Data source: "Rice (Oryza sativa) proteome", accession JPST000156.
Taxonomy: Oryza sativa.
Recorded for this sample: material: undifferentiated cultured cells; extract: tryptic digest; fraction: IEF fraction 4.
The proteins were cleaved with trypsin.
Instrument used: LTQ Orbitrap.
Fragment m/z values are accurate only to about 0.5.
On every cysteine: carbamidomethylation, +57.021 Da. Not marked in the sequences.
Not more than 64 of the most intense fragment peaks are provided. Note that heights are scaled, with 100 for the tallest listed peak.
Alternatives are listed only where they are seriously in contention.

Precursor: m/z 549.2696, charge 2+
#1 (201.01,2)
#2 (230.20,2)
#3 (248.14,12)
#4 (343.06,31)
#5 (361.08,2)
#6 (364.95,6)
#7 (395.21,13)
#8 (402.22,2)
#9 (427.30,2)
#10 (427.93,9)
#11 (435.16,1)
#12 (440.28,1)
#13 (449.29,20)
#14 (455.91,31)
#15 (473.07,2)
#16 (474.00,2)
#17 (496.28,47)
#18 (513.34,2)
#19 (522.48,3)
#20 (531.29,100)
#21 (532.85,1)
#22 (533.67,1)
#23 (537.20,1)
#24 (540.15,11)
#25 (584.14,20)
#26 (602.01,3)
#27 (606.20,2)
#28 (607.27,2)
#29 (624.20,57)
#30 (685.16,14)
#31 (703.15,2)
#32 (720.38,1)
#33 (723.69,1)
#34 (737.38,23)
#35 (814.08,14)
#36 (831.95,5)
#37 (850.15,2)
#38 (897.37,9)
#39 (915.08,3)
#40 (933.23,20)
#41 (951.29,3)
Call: EACLQTFTK (0.99)
Mods: only the fixed ones
Monoisotopic mass: 1096.5223 Da
Mass error: +2.1 ppm
Bonds covered: 7 of 8
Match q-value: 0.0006
Protein: Dihydrolipoyl dehydrogenase (Os01g0328700, A0A9K3Y894)
Species: Oryza sativa
Residues the ladder does not order: E1-A2
Ion assignments:
201.01,b2
248.14,y2
343.06,b3-H2O
361.08,b3
395.21,y3
449.29,y7 2+
474.00,b4
496.28,y4
540.15,parent-H2O 2+
584.14,b5-H2O
606.20,y5-H2O
607.27,y5-NH3
624.20,y5
685.16,b6-H2O
737.38,y6
897.37,y7
933.23,b8-H2O
951.29,b8